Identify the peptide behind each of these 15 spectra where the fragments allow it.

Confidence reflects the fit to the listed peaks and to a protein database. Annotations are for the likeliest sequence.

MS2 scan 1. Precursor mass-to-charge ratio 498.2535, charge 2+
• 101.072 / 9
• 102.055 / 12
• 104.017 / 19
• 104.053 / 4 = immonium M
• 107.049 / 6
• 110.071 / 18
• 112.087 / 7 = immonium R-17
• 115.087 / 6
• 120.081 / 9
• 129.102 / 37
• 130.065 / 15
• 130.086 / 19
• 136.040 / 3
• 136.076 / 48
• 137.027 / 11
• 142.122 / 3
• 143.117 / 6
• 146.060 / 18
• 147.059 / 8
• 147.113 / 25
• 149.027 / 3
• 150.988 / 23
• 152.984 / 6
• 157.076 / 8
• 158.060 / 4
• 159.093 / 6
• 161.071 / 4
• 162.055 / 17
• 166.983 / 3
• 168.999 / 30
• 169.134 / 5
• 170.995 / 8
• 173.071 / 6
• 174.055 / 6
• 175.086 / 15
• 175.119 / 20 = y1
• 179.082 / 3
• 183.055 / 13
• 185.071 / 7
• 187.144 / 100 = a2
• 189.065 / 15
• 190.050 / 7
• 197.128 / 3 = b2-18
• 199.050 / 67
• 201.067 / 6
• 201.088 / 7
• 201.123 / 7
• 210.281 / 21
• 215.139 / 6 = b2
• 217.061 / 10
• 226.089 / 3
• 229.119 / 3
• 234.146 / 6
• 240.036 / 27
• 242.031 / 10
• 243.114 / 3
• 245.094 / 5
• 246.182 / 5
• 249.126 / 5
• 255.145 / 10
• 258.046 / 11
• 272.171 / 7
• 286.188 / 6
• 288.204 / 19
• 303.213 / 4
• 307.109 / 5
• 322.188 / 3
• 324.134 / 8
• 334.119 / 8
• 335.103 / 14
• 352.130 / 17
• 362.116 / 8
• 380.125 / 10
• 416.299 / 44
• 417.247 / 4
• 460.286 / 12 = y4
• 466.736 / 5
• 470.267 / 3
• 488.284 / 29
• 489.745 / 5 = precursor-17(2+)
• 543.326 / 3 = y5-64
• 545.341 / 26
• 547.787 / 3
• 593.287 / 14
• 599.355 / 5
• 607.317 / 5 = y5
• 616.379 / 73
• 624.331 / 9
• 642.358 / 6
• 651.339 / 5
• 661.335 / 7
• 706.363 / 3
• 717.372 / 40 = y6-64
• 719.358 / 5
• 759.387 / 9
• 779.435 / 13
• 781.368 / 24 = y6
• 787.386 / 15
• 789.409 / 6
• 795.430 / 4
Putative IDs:
1. TIC[+71.0371]M[+15.9949]AITR [0.90]
Protein: Probable N-acetyl-alpha-D-glucosaminyl L-malate deacetylase 2 (bshB2, O31857)

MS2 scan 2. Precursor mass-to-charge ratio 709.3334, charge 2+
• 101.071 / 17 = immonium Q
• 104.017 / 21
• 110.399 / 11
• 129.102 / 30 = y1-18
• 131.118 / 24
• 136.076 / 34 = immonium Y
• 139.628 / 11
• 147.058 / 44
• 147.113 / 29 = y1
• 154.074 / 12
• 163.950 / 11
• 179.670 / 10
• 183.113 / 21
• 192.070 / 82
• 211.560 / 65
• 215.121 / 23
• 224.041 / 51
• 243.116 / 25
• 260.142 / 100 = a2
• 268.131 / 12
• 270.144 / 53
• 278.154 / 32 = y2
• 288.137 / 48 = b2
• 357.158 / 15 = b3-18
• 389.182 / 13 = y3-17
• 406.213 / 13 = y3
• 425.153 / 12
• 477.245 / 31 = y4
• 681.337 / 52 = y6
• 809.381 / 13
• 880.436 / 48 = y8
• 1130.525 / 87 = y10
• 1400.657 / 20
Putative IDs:
1. IC[+71.0371]SYAQGFAQMK [0.90]
Protein: 6-phosphogluconate dehydrogenase, NADP(+)-dependent, decarboxylating (gndA, P80859)

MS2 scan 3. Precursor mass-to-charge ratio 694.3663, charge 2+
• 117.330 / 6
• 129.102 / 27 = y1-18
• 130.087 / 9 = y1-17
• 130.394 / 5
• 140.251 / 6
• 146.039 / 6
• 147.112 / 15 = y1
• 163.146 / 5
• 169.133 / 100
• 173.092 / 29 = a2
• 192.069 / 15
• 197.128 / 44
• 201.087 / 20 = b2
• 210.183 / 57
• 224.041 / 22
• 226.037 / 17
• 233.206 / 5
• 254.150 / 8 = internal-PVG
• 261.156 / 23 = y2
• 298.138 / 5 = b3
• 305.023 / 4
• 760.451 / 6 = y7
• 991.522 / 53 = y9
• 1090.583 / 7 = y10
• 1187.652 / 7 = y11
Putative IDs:
1. AEPVGC[+71.0371]TATILNK [0.90]
Protein: Manganese-dependent inorganic pyrophosphatase (ppaC, P37487)

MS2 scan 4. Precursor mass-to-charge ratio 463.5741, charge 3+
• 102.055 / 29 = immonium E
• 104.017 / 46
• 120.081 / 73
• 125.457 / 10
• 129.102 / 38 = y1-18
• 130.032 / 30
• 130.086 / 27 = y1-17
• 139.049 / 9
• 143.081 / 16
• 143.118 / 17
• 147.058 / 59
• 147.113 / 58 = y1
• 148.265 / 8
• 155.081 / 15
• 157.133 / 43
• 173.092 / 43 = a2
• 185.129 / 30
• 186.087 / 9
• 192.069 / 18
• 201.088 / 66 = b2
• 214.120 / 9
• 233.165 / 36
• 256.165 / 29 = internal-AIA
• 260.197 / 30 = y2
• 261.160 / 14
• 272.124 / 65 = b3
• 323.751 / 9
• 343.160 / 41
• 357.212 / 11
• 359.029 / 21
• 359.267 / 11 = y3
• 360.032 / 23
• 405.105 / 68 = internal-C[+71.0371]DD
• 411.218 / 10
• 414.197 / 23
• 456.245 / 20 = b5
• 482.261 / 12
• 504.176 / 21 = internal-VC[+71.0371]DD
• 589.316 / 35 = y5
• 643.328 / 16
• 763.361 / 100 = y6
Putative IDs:
1. AEAIAAVC[+71.0371]DDVLK [0.90]
Protein: Fumarate hydratase class II (fumC, P07343)

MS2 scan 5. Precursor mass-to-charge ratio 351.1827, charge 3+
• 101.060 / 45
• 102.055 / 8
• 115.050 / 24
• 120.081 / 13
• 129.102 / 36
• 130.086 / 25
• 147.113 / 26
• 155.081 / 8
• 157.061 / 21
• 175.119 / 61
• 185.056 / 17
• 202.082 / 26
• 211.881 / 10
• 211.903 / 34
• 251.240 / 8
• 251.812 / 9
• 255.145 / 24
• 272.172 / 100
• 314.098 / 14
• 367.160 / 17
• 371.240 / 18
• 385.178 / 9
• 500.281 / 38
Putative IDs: unassigned

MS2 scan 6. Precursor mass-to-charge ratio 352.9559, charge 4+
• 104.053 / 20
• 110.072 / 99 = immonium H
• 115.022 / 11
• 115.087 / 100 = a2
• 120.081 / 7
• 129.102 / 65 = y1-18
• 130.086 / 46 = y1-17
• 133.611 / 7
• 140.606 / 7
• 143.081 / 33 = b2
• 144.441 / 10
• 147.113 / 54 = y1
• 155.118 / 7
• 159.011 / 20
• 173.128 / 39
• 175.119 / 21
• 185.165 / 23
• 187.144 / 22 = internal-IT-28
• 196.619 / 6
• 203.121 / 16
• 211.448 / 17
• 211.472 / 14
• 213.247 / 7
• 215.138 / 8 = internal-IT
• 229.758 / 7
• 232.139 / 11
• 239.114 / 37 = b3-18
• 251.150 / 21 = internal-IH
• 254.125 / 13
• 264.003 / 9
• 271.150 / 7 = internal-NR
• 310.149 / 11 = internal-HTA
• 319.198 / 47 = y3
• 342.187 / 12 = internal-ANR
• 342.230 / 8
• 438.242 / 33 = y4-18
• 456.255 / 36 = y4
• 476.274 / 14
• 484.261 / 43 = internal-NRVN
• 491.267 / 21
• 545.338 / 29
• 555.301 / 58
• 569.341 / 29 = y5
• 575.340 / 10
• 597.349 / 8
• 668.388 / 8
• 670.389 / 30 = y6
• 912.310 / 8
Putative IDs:
1. AANRVNITIHTAK [0.90]
Mods: none

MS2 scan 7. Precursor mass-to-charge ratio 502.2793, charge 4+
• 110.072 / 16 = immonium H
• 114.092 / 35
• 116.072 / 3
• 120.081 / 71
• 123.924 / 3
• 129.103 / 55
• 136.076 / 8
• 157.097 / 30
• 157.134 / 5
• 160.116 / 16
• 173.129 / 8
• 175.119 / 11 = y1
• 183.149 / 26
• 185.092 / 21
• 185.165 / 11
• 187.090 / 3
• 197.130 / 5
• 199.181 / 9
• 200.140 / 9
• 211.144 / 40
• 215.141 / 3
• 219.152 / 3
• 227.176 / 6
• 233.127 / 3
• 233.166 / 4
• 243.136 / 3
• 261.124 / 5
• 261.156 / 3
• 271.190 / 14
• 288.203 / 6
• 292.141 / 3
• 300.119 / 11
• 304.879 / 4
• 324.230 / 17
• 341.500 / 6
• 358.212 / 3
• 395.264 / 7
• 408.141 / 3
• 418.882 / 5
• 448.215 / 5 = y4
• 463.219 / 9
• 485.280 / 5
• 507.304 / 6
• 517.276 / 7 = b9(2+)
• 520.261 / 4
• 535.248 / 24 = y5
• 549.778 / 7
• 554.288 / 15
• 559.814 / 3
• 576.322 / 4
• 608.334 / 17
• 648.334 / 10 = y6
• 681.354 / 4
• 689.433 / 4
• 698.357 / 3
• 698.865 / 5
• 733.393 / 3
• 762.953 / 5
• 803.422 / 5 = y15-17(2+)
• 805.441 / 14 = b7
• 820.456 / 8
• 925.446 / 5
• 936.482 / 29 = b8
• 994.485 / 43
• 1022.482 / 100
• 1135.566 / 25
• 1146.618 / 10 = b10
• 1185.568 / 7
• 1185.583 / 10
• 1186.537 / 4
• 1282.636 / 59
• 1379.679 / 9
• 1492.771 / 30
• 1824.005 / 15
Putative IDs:
1. RQVHLGNMPLLVLSSGER [0.90]
Mods: none; Protein: Uncharacterized protein YqjL (yqjL, P54549)

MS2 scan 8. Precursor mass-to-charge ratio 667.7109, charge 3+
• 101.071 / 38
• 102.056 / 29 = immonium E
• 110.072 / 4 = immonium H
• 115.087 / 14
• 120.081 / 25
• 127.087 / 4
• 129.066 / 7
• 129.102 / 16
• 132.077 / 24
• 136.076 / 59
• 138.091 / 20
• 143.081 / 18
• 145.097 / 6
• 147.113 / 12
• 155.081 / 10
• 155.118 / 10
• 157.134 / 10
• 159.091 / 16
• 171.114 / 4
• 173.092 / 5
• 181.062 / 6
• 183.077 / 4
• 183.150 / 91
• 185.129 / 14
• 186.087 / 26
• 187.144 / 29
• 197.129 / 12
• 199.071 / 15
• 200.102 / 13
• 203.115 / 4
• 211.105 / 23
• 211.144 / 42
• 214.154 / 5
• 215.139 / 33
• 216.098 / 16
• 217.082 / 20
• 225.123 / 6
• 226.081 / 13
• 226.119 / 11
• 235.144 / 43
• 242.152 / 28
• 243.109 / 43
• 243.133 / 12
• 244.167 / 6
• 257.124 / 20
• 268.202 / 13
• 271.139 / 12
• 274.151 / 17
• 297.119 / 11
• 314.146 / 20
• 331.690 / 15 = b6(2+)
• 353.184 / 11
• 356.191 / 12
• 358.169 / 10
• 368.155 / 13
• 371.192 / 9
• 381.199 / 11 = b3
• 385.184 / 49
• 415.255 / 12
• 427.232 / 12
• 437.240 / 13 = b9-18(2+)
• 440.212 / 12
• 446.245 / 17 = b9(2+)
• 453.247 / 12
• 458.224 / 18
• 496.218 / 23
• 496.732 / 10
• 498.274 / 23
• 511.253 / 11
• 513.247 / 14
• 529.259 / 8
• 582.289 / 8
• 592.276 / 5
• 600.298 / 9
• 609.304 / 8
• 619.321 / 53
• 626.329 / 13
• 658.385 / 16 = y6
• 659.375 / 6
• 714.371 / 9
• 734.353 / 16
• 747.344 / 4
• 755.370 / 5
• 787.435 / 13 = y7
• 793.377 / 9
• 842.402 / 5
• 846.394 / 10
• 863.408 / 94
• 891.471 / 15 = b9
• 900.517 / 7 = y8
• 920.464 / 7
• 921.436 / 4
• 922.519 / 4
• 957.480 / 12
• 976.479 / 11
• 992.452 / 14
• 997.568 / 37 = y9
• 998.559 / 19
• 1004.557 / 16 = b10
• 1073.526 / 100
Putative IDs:
1. RSHPLAATGLPLEGIALER [0.75]

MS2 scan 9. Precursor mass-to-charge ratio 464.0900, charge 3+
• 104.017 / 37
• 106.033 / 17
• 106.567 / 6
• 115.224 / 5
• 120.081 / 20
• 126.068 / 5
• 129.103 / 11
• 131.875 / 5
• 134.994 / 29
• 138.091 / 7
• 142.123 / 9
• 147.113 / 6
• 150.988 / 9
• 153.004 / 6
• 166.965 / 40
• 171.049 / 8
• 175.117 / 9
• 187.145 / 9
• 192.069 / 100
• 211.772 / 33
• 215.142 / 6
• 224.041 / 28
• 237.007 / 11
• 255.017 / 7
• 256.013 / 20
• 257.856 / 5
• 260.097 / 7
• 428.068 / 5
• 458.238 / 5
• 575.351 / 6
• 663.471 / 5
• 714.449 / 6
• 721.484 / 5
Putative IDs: unidentified

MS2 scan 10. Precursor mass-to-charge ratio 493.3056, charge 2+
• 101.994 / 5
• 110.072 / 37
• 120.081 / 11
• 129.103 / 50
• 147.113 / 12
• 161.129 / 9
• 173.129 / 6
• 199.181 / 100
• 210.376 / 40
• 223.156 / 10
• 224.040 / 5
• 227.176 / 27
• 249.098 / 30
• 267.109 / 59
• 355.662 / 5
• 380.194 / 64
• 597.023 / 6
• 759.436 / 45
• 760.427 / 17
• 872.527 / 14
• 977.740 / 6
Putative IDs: not identified

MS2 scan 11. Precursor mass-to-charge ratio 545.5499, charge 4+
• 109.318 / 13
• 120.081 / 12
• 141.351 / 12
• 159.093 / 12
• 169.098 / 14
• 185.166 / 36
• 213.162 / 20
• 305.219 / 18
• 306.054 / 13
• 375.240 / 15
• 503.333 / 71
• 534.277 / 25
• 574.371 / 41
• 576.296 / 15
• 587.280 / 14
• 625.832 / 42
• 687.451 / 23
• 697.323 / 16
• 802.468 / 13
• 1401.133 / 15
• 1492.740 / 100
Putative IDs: unidentified

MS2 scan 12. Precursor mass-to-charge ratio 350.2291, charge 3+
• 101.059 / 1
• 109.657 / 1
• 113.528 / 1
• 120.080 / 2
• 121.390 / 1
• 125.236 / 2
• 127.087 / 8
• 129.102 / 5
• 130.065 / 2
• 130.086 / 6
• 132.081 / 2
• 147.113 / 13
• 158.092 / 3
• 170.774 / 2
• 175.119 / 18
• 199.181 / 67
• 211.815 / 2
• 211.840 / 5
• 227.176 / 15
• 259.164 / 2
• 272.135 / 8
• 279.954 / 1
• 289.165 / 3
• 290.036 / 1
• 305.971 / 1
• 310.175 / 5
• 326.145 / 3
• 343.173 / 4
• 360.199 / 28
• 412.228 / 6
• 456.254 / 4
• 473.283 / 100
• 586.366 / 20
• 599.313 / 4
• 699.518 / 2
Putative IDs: unknown

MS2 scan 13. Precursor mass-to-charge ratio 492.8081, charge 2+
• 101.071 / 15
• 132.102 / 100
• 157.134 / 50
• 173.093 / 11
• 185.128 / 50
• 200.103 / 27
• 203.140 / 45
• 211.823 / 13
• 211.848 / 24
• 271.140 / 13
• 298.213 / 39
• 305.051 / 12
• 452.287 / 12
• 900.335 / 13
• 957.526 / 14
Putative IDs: unidentified

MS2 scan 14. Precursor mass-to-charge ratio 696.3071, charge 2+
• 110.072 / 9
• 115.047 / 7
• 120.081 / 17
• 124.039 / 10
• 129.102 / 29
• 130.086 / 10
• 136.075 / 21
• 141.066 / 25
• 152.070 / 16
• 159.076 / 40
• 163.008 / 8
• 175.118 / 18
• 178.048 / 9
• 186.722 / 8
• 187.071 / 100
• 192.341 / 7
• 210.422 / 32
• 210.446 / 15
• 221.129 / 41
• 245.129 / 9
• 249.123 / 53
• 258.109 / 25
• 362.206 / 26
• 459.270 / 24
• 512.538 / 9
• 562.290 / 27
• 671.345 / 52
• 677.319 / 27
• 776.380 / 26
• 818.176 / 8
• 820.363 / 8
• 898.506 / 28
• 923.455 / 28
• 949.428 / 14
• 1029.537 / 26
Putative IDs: unassigned

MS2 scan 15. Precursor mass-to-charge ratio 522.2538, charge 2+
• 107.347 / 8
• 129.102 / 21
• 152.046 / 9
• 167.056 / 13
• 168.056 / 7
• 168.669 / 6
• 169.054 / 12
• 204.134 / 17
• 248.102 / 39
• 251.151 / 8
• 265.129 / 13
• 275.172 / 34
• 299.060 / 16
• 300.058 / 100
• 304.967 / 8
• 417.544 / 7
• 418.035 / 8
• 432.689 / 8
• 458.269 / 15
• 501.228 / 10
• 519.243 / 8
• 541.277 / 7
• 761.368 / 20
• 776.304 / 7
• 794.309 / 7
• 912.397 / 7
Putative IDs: no peptide assigned

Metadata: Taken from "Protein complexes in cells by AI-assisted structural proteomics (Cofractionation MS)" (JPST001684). Species: Bacillus subtilis subsp. subtilis str. 168. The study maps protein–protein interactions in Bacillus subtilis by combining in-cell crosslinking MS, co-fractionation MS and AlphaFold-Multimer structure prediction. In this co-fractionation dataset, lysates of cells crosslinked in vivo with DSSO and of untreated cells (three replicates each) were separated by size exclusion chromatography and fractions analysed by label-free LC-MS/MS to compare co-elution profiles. The digestion used trypsin. Analysis was carried out on Q Exactive.